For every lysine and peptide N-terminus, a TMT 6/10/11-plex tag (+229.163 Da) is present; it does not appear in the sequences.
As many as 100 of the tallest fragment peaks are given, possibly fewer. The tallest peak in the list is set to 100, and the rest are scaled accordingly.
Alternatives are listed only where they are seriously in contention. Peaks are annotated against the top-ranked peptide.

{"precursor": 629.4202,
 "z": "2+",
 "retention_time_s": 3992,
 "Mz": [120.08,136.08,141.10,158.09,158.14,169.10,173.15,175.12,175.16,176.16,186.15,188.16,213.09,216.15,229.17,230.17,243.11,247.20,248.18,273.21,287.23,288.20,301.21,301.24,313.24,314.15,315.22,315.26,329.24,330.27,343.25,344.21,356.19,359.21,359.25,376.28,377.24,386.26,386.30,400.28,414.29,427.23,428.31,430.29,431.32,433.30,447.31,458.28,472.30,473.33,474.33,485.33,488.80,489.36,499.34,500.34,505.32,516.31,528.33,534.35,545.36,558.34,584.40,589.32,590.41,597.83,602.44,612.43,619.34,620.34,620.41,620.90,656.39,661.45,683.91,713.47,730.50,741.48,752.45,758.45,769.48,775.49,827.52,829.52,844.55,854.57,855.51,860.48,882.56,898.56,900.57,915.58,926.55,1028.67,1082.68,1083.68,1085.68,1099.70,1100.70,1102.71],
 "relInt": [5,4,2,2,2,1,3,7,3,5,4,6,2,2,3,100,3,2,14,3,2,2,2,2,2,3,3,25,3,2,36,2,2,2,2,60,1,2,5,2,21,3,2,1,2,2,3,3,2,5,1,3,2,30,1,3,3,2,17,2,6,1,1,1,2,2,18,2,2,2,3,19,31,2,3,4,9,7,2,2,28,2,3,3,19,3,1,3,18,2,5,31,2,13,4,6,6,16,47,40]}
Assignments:
376.28: y1 +K
489.36: y2 +L
602.44: y3 +L
730.50: y4 +Q
844.55: y5 +N
915.58: y6 +A
343.25: b1 +L
414.29: b2 +A
528.33: b3 +N
656.39: b4 +Q
769.48: b5 +L
882.56: b6 +L
359.25: y1-NH3
713.47: y4-NH3
827.52: y5-NH3
898.56: y6-NH3
752.45: b5-NH3
315.26: a1
386.30: a2
500.34: a3
741.48: a5
854.57: a6
620.41: precursor-H2O 2+
620.90: precursor-NH3 2+
243.11: internal-NQ
314.15: internal-ANQ
356.19: internal-NQL
427.23: internal-ANQL
230.17: cleaved tag
Sequences that fit: {"LANQLLK": 0.99}
PTMs: only the fixed ones | Precursor error: +2.9 ppm | Bond coverage: 6 of 6 | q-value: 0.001 | Residues whose order the peaks leave open: none

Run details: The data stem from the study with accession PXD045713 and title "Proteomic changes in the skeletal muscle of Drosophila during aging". Taxon: Drosophila melanogaster. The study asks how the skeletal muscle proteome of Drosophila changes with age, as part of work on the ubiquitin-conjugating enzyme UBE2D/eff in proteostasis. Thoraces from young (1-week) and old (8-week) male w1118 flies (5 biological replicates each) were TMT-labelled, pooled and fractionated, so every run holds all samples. The digest was prepared with trypsin. Fragmentation by HCD; spectra measured on Orbitrap Fusion.